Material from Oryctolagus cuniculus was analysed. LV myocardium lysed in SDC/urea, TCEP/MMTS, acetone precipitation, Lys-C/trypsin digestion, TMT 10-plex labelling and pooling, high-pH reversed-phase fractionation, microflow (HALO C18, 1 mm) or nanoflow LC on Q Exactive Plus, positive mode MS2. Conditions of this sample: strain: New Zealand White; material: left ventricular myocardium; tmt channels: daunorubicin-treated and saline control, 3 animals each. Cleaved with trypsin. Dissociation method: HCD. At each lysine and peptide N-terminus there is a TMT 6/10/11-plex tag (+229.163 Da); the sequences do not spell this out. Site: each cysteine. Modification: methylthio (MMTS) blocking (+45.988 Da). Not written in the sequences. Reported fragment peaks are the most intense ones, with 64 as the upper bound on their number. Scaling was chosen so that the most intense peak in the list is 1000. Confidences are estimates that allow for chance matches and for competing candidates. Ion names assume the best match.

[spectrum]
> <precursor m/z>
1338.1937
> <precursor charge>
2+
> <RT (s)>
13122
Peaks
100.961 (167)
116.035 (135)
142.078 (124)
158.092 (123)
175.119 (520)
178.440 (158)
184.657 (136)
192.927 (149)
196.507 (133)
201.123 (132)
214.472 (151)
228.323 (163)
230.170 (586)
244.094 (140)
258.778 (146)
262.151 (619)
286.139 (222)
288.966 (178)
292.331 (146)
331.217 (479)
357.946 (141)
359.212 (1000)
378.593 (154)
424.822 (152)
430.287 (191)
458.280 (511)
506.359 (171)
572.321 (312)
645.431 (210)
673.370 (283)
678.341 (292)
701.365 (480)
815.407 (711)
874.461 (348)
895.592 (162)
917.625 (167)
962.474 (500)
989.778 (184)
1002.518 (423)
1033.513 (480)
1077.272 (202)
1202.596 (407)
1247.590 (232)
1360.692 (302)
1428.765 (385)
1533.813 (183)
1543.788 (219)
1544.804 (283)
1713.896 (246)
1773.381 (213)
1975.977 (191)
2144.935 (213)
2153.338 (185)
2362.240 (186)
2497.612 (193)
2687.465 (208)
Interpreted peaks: y1 +R at 175.12, y2 +S at 262.15, y6 at 678.34, y8 +PV at 874.46, y9 +Q at 1002.52, y11 +AE at 1202.60, y13 +LI at 1428.77, y14 +D at 1543.79, y16 +AV at 1713.90, b1 +E at 359.21, b2 +V at 458.28, b3 +N at 572.32, b4 +E at 701.37, b5 +N at 815.41, b6 +F at 962.47, b7 +A at 1033.51, b10 +VDL at 1360.69, b12 +IA at 1544.80, y1-NH3 at 158.09, a1 at 331.22, a2 at 430.29, a4 at 673.37, int TV at 201.12, int NE at 244.09, int AVD at 286.14, cleaved tag at 230.17
First choice: EVNENFAVDLIAEQPVSTVESR (prob. 99%)
Matched intensity: 67%
Bonds covered: 17 of 21
Taxon: Oryctolagus cuniculus
Observed mass: 2674.373 Da